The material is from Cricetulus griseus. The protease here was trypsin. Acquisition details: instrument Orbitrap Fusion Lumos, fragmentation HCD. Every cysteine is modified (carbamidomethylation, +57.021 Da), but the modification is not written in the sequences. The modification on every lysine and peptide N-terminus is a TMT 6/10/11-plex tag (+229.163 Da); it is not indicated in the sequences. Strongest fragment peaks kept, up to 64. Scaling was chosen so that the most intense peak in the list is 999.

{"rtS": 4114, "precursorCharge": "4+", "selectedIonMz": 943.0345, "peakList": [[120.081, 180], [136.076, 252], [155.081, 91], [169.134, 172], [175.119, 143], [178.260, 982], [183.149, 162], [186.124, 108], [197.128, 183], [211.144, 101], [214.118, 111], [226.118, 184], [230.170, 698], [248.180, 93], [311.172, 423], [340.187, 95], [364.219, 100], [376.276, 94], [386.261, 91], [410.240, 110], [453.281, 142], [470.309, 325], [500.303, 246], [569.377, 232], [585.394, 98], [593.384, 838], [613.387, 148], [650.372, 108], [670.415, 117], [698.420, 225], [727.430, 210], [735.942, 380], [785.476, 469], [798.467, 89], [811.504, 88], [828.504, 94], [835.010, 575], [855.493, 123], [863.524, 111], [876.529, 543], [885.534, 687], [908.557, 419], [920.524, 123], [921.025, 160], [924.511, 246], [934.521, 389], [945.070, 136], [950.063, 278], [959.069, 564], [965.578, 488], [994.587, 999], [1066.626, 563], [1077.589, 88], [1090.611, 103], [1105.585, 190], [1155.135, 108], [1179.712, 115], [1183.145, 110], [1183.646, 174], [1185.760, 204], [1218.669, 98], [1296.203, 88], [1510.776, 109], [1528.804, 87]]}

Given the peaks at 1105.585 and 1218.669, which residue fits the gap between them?
Subtraction gives 113.084, which matches the residue mass of leucine or isoleucine (L/I) (113.084).

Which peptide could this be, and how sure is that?
GVNIGGAGSYIYEKPLTEGPQITGPIEVPVVR, probability 99%

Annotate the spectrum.
136.076 is imm(Y) | 175.119 is y1+ | 230.170 is cleaved tag | 340.187 is PIE internal | 386.261 is b2+ | 453.281 is y4-NH3+ | 470.309 is y4+ | 500.303 is b3+ | 569.377 is y5+ | 585.394 is a4+ | 613.387 is b4+ | 650.372 is YEK internal | 670.415 is b5+ | 698.420 is y6+ | 727.430 is b6+ | 798.467 is b7+ | 811.504 is y7+ | 855.493 is b8+ | 908.557 is y8+ | 924.511 is b9-H2O+ | 934.521 is b14++ | 965.578 is y9+ | 1066.626 is y10+ | 1077.589 is a10+ | 1090.611 is y29+++ | 1105.585 is b10+ | 1179.712 is y11+ | 1183.145 is b19++ | 1183.646 is b19++ M+1 | 1218.669 is b11+ | 1510.776 is b13+

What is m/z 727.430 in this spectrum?
The signal at m/z 727.430 is annotated b6+: the first 6 residues (GVNIGG), charge 1+.

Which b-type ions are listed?
b2, b3, b4, b5, b6, b7, b8, b10, b11, b13, b14 and b19.

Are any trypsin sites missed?
None present.

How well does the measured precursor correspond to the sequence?
The error is +5.9 ppm relative to the theoretical m/z of 943.0290.